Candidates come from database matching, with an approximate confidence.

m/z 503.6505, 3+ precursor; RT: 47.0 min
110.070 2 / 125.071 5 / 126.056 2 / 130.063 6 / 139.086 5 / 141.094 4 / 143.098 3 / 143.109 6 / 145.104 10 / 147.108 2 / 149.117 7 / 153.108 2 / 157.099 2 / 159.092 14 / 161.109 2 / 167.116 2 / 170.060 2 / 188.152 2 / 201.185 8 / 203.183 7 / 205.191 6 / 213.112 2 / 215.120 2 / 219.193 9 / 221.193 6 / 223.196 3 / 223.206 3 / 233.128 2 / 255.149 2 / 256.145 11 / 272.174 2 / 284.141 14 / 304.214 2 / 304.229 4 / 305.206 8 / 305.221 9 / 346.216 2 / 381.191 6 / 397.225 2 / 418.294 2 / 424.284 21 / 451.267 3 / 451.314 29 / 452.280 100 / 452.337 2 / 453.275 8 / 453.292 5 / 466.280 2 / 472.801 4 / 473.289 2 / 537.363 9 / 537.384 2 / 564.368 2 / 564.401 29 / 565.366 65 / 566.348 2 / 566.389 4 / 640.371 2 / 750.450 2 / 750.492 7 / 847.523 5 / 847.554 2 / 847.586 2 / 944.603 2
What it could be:
1. (itraq8)-FIPPWLK(itraq8) (95%)
Molecular formula: C62[13C]14H117N15[15N]2O14 | Error: -5.3 ppm | Matched intensity: 63% | Source protein: FERM domain-containing protein (EPB41L2, A0ABI7X4X9) | Taxon: Felis catus
Explained peaks: 452.280 is b1 | 565.366 is b2 | 564.401 is y2 | 451.314 is y1 | 424.284 is a1 | 284.141 is int PW | 159.092 is Imm-W | 256.145 is int PW-CO | 537.363 is a2 | 750.492 is y3 | 381.191 is int PPW | 847.523 is y4 | 472.801 is y5(2+) | 944.603 is y5 | 397.225 is int PWL

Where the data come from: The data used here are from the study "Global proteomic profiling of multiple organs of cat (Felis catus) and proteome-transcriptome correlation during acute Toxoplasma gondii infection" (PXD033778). The sample was obtained from Felis catus. The sample: time: 7 days post-infection. The proteins had been digested by trypsin. Note that the instrument was TripleTOF 5600.